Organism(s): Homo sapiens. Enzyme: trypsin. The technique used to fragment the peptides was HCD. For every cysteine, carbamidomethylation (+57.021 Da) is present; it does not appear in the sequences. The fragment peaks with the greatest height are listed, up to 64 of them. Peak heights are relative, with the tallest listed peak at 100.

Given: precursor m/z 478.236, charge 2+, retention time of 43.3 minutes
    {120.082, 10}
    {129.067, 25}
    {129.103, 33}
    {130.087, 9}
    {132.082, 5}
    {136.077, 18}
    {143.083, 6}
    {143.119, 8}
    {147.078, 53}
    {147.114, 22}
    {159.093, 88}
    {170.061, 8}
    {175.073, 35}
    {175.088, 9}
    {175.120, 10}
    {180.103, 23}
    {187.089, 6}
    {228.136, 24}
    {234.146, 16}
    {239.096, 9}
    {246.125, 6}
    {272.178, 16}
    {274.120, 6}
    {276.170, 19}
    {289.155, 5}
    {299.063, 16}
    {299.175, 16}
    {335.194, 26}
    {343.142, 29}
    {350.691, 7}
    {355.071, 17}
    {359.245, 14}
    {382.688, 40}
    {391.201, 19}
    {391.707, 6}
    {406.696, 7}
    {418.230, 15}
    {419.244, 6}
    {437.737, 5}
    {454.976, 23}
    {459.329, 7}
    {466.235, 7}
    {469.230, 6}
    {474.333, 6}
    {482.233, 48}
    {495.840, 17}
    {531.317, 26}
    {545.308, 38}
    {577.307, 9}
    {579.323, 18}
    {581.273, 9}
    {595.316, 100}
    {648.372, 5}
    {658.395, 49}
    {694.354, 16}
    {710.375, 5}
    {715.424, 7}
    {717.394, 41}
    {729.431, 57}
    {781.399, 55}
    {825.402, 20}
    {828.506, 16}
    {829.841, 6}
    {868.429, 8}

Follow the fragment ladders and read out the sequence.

The precursor at m/z 478.236, charge 2+, has a neutral mass of 954.457 Da.

The y-ion series, read from the C-terminus, with a start of 19.018 (water plus a proton):
y1 147.114: +128.096 = K
y2 234.146: +87.032 = S
y3 335.194: +101.048 = T
y4 482.233: +147.039 = M(+15.99)
y5 595.316: +113.083 = L/I
y6 781.399: +186.083 = W
y7 868.429: +87.030 = S
From the last y ion to the whole peptide (MH+): 87.04 = S

The matched peptide is SSWLM[Oxidation]TSK, calculated mass 954.448 Da. The masses do not tell L from I, so that choice is not read from the ladders.

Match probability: 99%
Marked peaks: 147.11 y1 | 234.15 y2 | 335.19 y3 | 482.23 y4 | 595.32 y5 | 781.40 y6 | 391.20 y6^2 | 868.43 y7 | 175.07 b2 | 129.10 y1-H2O | 130.09 y1-NH3 | 418.23 y4-CH4SO | 531.32 y5-CH4SO | 577.31 y5-H2O | 289.16 y5-H2O^2 | 717.39 y6-CH4SO | 382.69 y6-NH3^2 | 343.14 b3-H2O | 147.08 a2 | 469.23 precursor-H2O^2 | 246.13 int. SW-CO | 274.12 int. SW | 159.09 W immonium